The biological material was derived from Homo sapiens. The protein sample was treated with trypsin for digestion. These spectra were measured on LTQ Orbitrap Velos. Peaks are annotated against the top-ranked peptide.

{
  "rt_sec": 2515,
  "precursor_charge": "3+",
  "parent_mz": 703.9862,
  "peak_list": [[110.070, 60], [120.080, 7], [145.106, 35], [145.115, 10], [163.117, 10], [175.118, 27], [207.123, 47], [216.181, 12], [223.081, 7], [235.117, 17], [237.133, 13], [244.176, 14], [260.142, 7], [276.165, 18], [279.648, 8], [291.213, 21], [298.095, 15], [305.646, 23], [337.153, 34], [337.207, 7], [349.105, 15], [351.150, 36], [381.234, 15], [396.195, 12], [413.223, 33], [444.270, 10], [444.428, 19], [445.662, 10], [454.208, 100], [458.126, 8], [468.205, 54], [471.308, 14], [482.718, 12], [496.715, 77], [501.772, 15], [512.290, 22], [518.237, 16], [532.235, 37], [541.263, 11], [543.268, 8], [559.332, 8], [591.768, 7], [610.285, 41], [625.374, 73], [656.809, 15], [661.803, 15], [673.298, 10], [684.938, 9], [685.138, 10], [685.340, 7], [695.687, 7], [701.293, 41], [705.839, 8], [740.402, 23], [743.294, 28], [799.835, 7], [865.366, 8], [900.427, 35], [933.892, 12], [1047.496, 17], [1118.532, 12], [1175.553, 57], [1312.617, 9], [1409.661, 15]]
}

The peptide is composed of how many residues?
Peptide length = 16 residues.

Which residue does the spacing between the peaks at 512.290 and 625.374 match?
The residue matching the gap of 113.084 is leucine or isoleucine (L/I), residue mass 113.084.

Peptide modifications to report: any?
Yes, it bears an iTRAQ 4-plex tag on the N-terminus, carbamidomethylation on C3, carbamidomethylation on C4 and carbamidomethylation on C10.

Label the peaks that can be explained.
175.118: y1 +R; 276.165: y2 +T; 413.223: y3 +H; 512.290: y4 +V; 625.374: y5 +L; 740.402: y6 +D; 900.427: y7 +C(cam); 1047.496: y8 +F; 1118.532: y9 +A; 1175.553: y10 +G; 1312.617: y11 +H; 656.809: y11²⁺; 1409.661: y12 +P; 865.366: y14²⁺ +C(cam)C(cam); 933.892: y15²⁺ +H; 244.176: b1 +(itraq4)-V; 381.234: b2 +H; 541.263: b3 +C(cam); 701.293: b4 +C(cam); 351.150: b4²⁺; 468.205: b6²⁺ +PH; 496.715: b7²⁺ +G; 532.235: b8²⁺ +A; 743.294: b11²⁺ +FC(cam)D; 799.835: b12²⁺ +L; 396.195: y3-NH3; 216.181: a1; 673.298: a4; 207.123: int(PH-CO); 235.117: int(PH); 237.133: int(VH); 298.095: int(HC(cam)); 458.126: int(HC(cam)C(cam)); 110.070: imm. H; 120.080: imm. F; 145.106: cleaved tag

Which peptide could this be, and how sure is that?
(itraq4)-VHC(cam)C(cam)PHGAFC(cam)DLVHTR 99%

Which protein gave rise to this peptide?
Progranulin (GRN, P28799), residues 162 to 177.